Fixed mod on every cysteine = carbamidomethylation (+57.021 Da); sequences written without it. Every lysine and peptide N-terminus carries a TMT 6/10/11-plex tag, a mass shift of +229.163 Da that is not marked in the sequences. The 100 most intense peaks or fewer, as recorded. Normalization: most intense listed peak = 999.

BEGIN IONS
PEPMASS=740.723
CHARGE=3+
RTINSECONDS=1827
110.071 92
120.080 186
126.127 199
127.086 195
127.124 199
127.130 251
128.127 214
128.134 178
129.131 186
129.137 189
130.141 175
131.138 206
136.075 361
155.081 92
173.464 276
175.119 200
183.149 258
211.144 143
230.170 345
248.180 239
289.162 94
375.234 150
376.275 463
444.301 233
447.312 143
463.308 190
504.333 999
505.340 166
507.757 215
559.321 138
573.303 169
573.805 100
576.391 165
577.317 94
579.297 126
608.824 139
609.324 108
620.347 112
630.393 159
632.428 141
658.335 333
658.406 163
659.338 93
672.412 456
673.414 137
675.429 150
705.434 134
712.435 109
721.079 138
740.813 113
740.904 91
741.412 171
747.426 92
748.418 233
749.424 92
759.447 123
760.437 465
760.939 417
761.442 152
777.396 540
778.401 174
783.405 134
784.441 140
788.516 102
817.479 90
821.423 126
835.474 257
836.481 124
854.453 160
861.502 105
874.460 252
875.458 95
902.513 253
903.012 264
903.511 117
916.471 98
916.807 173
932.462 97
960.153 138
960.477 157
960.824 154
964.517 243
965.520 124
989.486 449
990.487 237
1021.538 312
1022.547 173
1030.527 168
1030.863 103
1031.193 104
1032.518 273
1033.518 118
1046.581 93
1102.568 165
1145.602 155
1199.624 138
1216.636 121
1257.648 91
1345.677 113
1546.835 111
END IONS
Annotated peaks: 126.127 (reporter ion) | 127.124 (reporter ion) | 127.130 (reporter ion) | 128.127 (reporter ion) | 128.134 (reporter ion) | 129.131 (reporter ion) | 129.137 (reporter ion) | 130.141 (reporter ion) | 131.138 (reporter ion) | 136.075 (immonium Y) | 175.119 (y1) | 230.170 (tag ion) | 375.234 (y3) | 630.393 (y6) | 672.412 (b4) | 673.414 (b4 M+1) | 835.474 (b5) | 836.481 (b5 M+1) | 874.460 (y8) | 875.458 (y8 M+1) | 964.517 (b6) | 965.520 (b6 M+1) | 989.486 (y9) | 990.487 (y9 M+1) | 1021.538 (b7) | 1022.547 (b7 M+1) | 1102.568 (y10) | 1199.624 (y11)
Hits:
* VETLYEGPLDDEAAISIR (0.99)
PTMs: only the fixed ones
Elemental formula: C95[13C]4H159N22[15N]O34
Bonds covered: 10 of 17
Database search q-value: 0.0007
Protein: Elongation factor 2 (CTHT_0033570, G0S5T7)
Residues: 355-372
Organism: Chaetomium thermophilum
Residues whose order the peaks leave open: V1-L4, D11-E12, A13-I15, S16-I17

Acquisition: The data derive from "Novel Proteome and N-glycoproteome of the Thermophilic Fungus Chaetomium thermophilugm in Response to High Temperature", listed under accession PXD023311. Sample organism: Thermochaetoides thermophila. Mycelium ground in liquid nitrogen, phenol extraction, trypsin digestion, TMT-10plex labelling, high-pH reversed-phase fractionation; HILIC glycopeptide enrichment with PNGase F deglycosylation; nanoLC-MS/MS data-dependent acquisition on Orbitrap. Experimental condition: strain: CGMCC 3.17990; material: mycelium; medium: CCM medium; time: 3 days growth; temperature: 30, 50 and 55 °C mixed in one TMT set; fraction: 5. The protease here was trypsin. Instrument = Q Exactive Plus; fragmentation = HCD.